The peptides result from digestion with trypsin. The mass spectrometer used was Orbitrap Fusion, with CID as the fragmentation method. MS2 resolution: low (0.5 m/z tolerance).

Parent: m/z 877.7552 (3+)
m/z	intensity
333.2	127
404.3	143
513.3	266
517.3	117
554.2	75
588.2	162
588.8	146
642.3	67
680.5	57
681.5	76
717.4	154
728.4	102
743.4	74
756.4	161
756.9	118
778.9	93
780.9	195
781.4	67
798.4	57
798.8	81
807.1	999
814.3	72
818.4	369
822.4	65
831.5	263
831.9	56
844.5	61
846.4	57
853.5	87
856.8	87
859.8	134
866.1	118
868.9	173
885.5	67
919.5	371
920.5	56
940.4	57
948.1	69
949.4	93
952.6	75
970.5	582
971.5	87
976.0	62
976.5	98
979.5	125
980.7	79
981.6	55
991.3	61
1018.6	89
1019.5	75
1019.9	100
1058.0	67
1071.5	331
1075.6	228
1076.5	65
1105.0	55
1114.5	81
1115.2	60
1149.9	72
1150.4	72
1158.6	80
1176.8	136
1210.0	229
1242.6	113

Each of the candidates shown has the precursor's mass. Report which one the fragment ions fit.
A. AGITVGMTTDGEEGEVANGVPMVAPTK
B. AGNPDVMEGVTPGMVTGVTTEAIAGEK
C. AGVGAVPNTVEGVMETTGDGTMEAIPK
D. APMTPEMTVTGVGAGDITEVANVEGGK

Answer: B

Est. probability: 0.99
Peak assignments: 807.1 = b17²⁺, 970.5 = b10, 919.5 = y9, 818.4 = y8, 1071.5 = b11, 831.5 = y17²⁺, 1075.6 = y11, 780.9 = y16²⁺, 588.2 = y6, 717.4 = y7, 588.8 = y12²⁺, 404.3 = y4, 1176.8 = y12, 333.2 = y3, 517.3 = y5, 728.4 = b15²⁺, 778.9 = b16²⁺, 1018.6 = y10, 971.5 = b10+i, 853.5 = b9-H2O, 856.8 = b18²⁺, 1114.5 = b23²⁺, 1158.6 = y12-H2O, 554.2 = b6, 814.3 = b8, 1058.0 = b22²⁺, 1076.5 = y11+i, 822.4 = y17-H2O²⁺, 798.4 = b17-H2O²⁺, 920.5 = y9+i